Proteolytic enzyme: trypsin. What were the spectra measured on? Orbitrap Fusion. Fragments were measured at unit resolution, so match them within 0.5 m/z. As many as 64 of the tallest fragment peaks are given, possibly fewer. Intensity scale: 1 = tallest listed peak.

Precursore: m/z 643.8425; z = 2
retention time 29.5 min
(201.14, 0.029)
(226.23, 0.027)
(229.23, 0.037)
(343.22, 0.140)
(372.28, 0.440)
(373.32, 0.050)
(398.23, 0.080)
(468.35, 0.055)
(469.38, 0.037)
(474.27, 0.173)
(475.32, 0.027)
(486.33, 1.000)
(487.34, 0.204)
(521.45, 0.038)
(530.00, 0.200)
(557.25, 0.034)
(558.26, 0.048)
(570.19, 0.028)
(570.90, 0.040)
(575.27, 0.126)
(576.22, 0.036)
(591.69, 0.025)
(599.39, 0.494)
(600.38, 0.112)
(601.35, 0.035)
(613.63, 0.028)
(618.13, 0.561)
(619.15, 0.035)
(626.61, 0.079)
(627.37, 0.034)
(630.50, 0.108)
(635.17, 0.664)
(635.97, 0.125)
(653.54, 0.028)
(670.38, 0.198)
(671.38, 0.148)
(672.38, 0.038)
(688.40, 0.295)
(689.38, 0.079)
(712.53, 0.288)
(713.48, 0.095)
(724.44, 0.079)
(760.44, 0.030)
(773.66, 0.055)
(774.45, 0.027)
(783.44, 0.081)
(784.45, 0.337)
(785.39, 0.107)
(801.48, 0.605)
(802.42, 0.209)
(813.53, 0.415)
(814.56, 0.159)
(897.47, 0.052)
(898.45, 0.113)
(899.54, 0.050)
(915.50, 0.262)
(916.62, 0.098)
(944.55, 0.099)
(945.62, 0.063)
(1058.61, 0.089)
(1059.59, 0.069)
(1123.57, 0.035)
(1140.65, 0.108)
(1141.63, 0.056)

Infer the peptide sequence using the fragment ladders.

The neutral mass of the precursor (m/z 643.8425, 2+) is 1285.670 Da.

Beginning at water plus a proton (19.018), read the y ions from the C-terminus:
y ion 372.28: +353.26 = a stretch of undetermined residues
y ion 486.33: +114.05 = N
y ion 599.39: +113.06 = L/I
y ion 712.53: +113.14 = L/I
y ion 813.53: +101.00 = T
y ion 944.55: +131.02 = M
y ion 1058.61: +114.06 = N
Difference between MH+ and the last y ion: 228.07 = a gap consistent with D + L/I, or E + V, or M + P, or N + N

Beginning at a proton (1.007), read the b ions from the N-terminus:
b2 229.23: +228.22 = a gap consistent with D + L/I, or E + V, or M + P, or N + N
b3 343.22: +113.99 = N
b4 474.27: +131.05 = M
b5 575.27: +101.00 = T
b6 688.40: +113.13 = L/I
b7 801.48: +113.08 = L/I
b8 915.50: +114.02 = N
b10 1140.65: +225.15 = a gap consistent with K/Q + P
Spacing between the final b ion and MH+ minus water: 128.02 = K/Q

Sequence with mass gaps: (228.22 Da)NMTLLN(225.15 Da)(K/Q). L is written for L/I.

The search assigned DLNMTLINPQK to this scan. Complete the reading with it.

DL weighs 228.111, for the gap of 228.22.
PQ weighs 225.111, for the gap of 225.15.
The peptide's calculated mass is 1285.670 Da.

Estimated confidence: almost certain, 99%
Peak identities: 201.14: a2+; 229.23: b2+; 343.22: b3+; 372.28: y3+; 373.32: y3+ iso1; 468.35: y4-H2O+; 474.27: b4+; 475.32: b4+ iso1; 486.33: y4+; 487.34: y4+ iso1; 530.00: y9++; 557.25: b5-H2O+; 558.26: b5-NH3+; 575.27: b5+; 576.22: b5+ iso1; 599.39: y5+; 600.38: y5+ iso1; 635.17: p-H2O++; 670.38: b6-H2O+; 688.40: b6+; 689.38: b6+ iso1; 712.53: y6+; 713.48: y6+ iso1; 783.44: b7-H2O+; 784.45: b7-NH3+; 785.39: b7-NH3+ iso1; 801.48: b7+; 802.42: b7+ iso1; 813.53: y7+; 814.56: y7+ iso1; 897.47: b8-H2O+; 898.45: b8-NH3+; 899.54: b8-NH3+ iso1; 915.50: b8+; 916.62: b8+ iso1; 944.55: y8+; 945.62: y8+ iso1; 1058.61: y9+; 1059.59: y9+ iso1; 1123.57: b10-NH3+; 1140.65: b10+; 1141.63: b10+ iso1